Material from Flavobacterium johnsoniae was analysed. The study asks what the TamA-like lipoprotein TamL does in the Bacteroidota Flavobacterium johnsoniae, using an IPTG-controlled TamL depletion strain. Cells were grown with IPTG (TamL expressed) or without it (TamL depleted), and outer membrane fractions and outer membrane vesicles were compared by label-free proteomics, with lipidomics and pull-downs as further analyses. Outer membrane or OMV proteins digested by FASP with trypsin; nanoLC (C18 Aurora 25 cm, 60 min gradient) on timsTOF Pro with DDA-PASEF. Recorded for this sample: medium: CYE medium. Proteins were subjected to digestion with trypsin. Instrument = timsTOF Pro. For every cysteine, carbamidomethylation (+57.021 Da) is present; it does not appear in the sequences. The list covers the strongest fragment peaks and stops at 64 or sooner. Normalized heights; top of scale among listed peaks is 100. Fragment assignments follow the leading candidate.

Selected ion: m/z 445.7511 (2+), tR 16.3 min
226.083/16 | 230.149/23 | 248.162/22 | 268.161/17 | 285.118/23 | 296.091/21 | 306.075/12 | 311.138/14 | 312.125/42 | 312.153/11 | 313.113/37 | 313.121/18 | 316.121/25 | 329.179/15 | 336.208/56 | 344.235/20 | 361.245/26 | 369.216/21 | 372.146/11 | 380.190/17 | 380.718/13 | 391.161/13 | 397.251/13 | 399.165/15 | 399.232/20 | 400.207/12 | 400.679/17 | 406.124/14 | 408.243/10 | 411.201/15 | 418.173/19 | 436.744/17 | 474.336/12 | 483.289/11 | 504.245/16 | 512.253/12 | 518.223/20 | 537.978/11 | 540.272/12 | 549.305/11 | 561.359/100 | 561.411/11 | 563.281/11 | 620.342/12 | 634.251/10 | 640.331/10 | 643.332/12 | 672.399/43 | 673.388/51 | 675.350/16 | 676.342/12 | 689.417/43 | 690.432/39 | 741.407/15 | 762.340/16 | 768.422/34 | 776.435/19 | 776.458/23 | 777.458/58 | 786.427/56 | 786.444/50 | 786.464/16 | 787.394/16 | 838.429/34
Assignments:
* 230.149 = y2-H2O
* 248.162 = y2
* 312.125 = b3-H2O
* 313.113 = b3-NH3
* 336.208 = y6-H2O^2+
* 361.245 = y3
* 399.165 = b4-H2O
* 436.744 = precursor-H2O^2+
* 474.336 = y4
* 512.253 = b5-H2O
* 561.359 = y5
* 643.332 = b6
* 672.399 = y6-NH3
* 689.417 = y6
* 776.458 = y7
Best candidate: NSQSLLTK
Confidence in the match: 0.99
Mods: none; Formula: C37H67N11O14; Calculated monoisotopic mass: 889.4869 Da; Bonds covered: 6 of 7; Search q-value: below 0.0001